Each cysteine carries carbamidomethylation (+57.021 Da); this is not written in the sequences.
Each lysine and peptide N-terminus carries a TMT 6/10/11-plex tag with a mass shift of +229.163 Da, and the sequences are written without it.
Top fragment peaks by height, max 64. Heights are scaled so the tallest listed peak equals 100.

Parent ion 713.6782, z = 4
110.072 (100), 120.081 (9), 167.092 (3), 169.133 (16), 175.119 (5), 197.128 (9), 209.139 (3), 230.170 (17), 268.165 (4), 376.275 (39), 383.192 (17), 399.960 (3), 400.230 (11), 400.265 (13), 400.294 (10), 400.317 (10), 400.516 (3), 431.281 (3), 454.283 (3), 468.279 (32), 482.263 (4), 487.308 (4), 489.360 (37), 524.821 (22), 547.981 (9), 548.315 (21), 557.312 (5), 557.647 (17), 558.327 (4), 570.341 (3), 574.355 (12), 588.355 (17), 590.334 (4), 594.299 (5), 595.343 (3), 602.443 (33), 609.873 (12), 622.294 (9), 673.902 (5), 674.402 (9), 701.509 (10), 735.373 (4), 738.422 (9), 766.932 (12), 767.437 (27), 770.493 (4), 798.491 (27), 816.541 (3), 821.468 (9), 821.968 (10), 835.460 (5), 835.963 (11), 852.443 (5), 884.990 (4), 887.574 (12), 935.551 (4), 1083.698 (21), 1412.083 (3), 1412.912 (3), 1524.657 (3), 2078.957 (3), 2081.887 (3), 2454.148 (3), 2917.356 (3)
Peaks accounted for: 376.275 is y1 +K, 489.360 is y2 +I, 602.443 is y3 +L, 701.509 is y4 +V, 816.541 is y5 +D, 887.574 is y6 +A, 1083.698 is y8 +PV, 487.308 is b3 +SGL, 588.355 is b4 +T, 798.491 is b6 +PL, 935.551 is b7 +H, 468.279 is b7 2+, 524.821 is b8 2+ +L, 574.355 is b9 2+ +V, 609.873 is b10 2+ +A, 673.902 is b11 2+ +Q, 738.422 is b12 2+ +E, 766.932 is b13 2+ +G, 835.460 is b14 2+ +H, 557.312 is b14 3+, 884.990 is b15 2+ +V, 590.334 is b15 3+, 570.341 is b4-H2O, 770.493 is a6, 169.133 is int(VP-CO), 197.128 is int(VP), 268.165 is int(PVA), 383.192 is int(PVAD), 482.263 is int(PVADV), 595.343 is int(PVADVL), 110.072 is imm H, 230.170 is cleaved tag
Proposed sequence: SGLTPLHLVAQEGHVPVADVLIK
Certainty: firm
Competing matches: none
Modifications: only the fixed ones
Chemical formula: C125[13C]8H221N31[15N]2O35
Mass error: +3.5 ppm
Intensity explained: 68%
Backbone bonds with an ion: 18 of 22
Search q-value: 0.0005
From protein: Ankyrin 1 (Ank1, A0A8I5ZJ94)
Species: Rattus norvegicus
Neutral mass: 2850.684 Da

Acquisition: Species: Rattus norvegicus. Thermal proteome profiling is applied to tissues from animals dosed with the histone deacetylase inhibitor panobinostat, and to whole blood, to map proteome-wide thermal stability and organ-specific target and off-target engagement. Samples heated across a temperature range are multiplexed with TMT10 labels, so each run holds several temperature points. Peptides were produced with trypsin as the protease. Instrument used: Q Exactive. Fragmentation used: HCD.